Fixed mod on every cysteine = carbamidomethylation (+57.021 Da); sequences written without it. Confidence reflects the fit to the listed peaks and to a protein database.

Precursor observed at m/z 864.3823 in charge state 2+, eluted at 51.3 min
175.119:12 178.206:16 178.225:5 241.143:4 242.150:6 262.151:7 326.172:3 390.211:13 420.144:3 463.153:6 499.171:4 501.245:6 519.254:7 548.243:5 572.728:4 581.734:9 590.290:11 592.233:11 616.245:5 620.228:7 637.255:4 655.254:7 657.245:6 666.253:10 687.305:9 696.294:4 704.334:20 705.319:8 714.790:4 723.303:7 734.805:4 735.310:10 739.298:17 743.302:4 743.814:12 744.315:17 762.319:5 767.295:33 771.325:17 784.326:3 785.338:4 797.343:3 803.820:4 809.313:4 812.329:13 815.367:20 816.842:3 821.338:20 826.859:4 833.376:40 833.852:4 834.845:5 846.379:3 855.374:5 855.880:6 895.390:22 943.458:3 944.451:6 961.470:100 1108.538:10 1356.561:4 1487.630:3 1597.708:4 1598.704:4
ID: LQPLDFKENAEQSR with an iron(III) ion in place of three protons (+52.911 Da); the site is not settled (probable, 90%)
Measured neutral mass: 1726.750 Da
Peak identities: y1 175.119, y2 262.151, y3 390.211, y4 519.254, y5 590.290, y6 704.334, y7 833.376, y8 961.470, y9 1108.538, y12^2 743.814, b2 242.150, b5 620.228, b6 767.295, b7 895.390, y4-18 501.245, y6-17 687.305, y7-18 815.367, y8-18 943.458, y8-17 944.451, y12-18^2 734.805, a5 592.233, a6 739.298, precursor-18^2 855.374, y12^2 M+1 744.315, precursor-18^2 M+1 855.880

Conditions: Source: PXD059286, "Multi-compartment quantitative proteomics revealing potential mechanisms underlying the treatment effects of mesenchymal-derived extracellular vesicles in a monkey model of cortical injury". The origin of the sample is Macaca mulatta. Sample conditions: material: depleted plasma; health: cortical injury of primary motor cortex; time: 14 days after injury (before second infusion). Digestion: trypsin. Precursors were fragmented using HCD; instrument: Orbitrap Fusion Lumos.